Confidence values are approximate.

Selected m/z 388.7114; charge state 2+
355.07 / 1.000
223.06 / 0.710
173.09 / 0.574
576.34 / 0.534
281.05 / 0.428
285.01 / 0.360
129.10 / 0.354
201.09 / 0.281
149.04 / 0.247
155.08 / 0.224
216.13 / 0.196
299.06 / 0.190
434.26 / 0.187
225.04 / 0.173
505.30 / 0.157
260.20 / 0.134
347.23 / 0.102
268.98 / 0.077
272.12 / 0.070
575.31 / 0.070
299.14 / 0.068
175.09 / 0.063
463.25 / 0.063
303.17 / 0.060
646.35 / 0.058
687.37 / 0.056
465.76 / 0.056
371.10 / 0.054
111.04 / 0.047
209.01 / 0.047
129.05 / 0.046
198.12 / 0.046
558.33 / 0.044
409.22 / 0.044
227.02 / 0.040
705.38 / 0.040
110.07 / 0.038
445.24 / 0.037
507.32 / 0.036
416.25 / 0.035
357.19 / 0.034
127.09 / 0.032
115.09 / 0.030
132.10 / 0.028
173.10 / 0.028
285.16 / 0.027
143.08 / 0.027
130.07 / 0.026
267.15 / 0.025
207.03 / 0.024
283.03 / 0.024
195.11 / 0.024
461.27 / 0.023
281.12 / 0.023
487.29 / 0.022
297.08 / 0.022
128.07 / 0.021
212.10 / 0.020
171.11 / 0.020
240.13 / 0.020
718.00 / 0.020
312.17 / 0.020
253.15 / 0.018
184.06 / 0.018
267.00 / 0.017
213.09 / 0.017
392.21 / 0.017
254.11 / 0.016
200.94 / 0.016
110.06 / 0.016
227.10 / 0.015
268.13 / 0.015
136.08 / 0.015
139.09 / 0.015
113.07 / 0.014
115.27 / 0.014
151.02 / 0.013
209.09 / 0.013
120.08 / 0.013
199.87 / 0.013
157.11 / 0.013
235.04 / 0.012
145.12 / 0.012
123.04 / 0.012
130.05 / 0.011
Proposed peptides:
- AEAASSKL (confident, 99%)
PTMs: none | Monoisotopic mass: 775.4076 Da | Matched intensity: 30% | Backbone bonds with an ion: 7 of 7 | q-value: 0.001 | Protein: AP-1 complex subunit beta-1 (AP1B1, Q10567) | Residues: 870-877
Ion assignments:
mz,ion
173.09,a(2)
576.34,y(6)
201.09,b(2)
434.26,y(4)
505.30,y(5)
260.20,y(2)
347.23,y(3)
272.12,b(3)
303.17,SSK internal
687.37,y(7)-H2O
558.33,y(6)-H2O
705.38,y(7)
416.25,y(4)-H2O
132.10,y(1)
285.16,SSK-H2O internal
487.29,y(5)-H2O
253.15,y(5)(2+)
254.11,b(3)-H2O

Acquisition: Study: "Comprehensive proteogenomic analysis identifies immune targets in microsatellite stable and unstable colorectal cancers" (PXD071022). This sample is of Homo sapiens origin. Sample conditions: material: primary tumor tissue (colon); clinical group: colorectal adenocarcinoma; extract: HLA class I peptides (W6/32 immunoprecipitation). The spectra come from peptides that were not subjected to protease digestion. Acquired on Orbitrap Ascend.